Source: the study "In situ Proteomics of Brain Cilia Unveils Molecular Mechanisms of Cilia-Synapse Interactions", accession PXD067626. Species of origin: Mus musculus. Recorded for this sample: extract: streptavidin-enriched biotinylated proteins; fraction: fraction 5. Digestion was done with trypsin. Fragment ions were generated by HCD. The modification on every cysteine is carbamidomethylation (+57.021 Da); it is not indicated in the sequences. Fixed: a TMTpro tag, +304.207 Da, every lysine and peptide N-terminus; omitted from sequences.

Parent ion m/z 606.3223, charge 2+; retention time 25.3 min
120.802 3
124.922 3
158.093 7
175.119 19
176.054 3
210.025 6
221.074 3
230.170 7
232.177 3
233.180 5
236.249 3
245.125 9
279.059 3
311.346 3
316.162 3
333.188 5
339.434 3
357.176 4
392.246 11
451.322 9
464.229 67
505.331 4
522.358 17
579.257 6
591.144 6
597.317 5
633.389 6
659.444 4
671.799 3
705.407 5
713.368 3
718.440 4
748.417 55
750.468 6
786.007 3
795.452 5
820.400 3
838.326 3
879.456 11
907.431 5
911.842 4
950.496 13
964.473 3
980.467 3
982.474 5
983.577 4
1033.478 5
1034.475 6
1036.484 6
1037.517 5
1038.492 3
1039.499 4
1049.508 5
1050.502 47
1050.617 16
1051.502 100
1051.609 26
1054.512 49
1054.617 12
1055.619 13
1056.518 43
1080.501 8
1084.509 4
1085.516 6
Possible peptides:
* SLQDMASR (99%)
Molecular formula: C43[13C]7H87N13[15N]2O17S; Error: -0.0 ppm; Bond coverage: 7 of 7; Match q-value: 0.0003; Source protein: COP9 signalosome complex subunit 3 (Cops3, O88543); Protein positions: 318-325; Species: Mus musculus; Precursor neutral mass: 1210.630 Da; Peptide ends: one end was not made by the enzyme; Stretches of unproven order: none
Explained peaks:
mz,ion
158.093,y1-NH3
175.119,y1
245.125,y2-NH3
316.162,y3-NH3
333.188,y3
357.176,int. LQD
392.246,b1
464.229,y4
505.331,b2
579.257,y5
597.317,precursor-H2O²⁺
633.389,b3
748.417,b4
820.400,y7
879.456,b5
950.496,b6
1037.517,b7